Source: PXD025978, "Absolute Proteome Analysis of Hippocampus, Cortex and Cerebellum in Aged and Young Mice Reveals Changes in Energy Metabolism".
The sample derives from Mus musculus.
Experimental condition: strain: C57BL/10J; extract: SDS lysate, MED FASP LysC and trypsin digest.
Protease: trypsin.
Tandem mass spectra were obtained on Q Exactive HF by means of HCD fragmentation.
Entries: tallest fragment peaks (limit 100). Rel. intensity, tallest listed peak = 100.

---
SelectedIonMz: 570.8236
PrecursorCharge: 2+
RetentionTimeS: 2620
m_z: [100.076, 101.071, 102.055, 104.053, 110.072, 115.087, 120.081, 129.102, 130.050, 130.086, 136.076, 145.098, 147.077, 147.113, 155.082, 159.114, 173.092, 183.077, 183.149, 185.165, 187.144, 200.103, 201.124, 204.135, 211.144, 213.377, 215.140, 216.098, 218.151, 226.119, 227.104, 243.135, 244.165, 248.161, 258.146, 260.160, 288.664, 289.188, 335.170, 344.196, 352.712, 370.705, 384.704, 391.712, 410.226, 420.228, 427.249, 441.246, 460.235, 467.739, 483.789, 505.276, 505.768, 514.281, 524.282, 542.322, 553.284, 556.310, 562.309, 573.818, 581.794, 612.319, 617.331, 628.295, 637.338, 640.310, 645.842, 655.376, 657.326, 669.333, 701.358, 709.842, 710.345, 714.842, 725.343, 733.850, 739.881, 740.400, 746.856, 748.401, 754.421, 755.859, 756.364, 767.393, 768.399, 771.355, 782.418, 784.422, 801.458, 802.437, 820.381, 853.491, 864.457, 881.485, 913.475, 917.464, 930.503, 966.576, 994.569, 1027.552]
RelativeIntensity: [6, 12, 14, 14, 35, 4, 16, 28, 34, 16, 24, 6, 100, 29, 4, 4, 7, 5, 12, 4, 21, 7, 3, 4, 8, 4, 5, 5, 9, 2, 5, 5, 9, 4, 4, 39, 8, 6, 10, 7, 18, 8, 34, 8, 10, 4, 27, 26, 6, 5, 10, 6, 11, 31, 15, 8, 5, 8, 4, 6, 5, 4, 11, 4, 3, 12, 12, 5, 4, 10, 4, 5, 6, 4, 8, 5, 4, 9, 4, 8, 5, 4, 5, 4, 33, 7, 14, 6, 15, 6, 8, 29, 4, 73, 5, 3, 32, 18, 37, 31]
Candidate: LPETRGQVLQ, probability 99%
Monoisotopic mass: 1139.6299 Da
Precursor error: +2.4 ppm
Protein's organism: Mus musculus
Measured neutral mass: 1139.633 Da
Order taken from the database: T4-Q7
Assignments:
147.08	y1
881.49	b8
260.16	y2
994.57	b9
130.05	y1-NH3
930.50	y8
1027.55	y9
514.28	y9 2+
853.49	a8
441.25	b8 2+
966.58	a9
801.46	y7
782.42	b7
102.06	immonium E
183.15	a2
101.07	immonium Q
505.77	y9-NH3 2+
669.33	PETRGQ internal
391.71	b7 2+
211.14	b2
505.28	y9-H2O 2+
243.14	y2-NH3
227.10	PE internal
754.42	a7
913.48	y8-NH3
562.31	parent-NH3 2+
864.46	b8-NH3